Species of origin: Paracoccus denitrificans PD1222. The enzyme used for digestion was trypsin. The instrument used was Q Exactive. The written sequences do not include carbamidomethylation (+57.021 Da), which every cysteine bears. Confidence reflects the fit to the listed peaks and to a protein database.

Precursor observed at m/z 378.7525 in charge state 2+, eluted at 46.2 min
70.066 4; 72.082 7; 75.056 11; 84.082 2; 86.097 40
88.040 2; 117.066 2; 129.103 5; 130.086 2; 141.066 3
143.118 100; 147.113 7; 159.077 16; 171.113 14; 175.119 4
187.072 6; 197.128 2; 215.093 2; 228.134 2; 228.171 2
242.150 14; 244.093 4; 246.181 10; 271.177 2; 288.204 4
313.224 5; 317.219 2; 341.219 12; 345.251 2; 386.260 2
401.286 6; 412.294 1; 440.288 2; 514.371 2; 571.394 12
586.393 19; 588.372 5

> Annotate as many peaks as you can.
147.113 [y1 +K], 246.181 [y2 +V], 345.251 [y3 +V], 586.393 [y6 +GAL], 171.113 [b2 +GI], 228.134 [b3 +G], 129.103 [y1-H2O], 130.086 [y1-NH3], 228.171 [y2-H2O], 143.118 [a2], 242.150 [internal IGA], 341.219 [internal GALV], 72.082 [imm. V], 84.082 [imm. K-NH3], 86.097 [imm. L/I]

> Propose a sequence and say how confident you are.
GIGALVVK
Conf.: 98%
Alternative assignments: none in contention

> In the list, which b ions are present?
b2 and b3.

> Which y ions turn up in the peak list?
y1, y2, y3 and y6.

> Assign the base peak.
mz=143.118; ion=a2; description=the first 2 residues (GI), charge 1+, minus CO